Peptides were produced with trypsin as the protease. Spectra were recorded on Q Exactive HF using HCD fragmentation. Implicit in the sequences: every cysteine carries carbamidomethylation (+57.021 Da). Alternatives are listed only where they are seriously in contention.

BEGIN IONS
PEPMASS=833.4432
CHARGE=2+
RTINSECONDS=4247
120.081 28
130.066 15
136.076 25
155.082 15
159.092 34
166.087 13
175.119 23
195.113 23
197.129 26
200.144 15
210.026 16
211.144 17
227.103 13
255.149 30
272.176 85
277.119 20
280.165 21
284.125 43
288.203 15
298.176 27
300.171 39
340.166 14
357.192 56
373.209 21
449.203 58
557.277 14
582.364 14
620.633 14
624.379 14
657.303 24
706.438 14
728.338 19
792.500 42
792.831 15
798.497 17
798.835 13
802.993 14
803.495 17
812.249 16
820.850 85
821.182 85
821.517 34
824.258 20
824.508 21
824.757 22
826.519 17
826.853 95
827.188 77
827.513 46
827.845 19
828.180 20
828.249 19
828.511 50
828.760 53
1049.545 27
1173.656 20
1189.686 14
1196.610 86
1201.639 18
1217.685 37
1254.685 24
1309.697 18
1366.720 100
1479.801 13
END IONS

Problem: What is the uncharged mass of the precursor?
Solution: First m/z − 1.00728, then × 2: 1664.872 Da.

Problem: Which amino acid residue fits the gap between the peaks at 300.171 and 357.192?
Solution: The distance between the peaks is 57.021, which fits the residue mass of glycine (G), 57.021.

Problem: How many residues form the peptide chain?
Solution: Number of residues: 14.

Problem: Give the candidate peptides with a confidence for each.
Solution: WLGIFFRPVTPGEF
Probability: 0.99

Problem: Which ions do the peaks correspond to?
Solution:
166.087 y1
449.203 y4
1049.545 y9
1196.610 y10
1309.697 y11
1366.720 y12
1479.801 y13
300.171 b2
357.192 b3
1217.685 b10
277.119 y2-H2O
272.176 a2
1189.686 a10
280.165 int. PVT-H2O
284.125 int. PGE
298.176 int. PVT
120.081 Imm-F
159.092 Imm-W

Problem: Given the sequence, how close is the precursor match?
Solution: Theoretical m/z = 833.4430, thus error = +0.2 ppm.

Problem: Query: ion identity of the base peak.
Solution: It is y12 at m/z 1366.720: the last 12 residues (GIFFRPVTPGEF), charge 1+.

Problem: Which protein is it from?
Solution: Ferredoxin--nitrite reductase (nirA, Q55366), residues 43 to 56.

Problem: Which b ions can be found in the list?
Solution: b2, b3 and b10.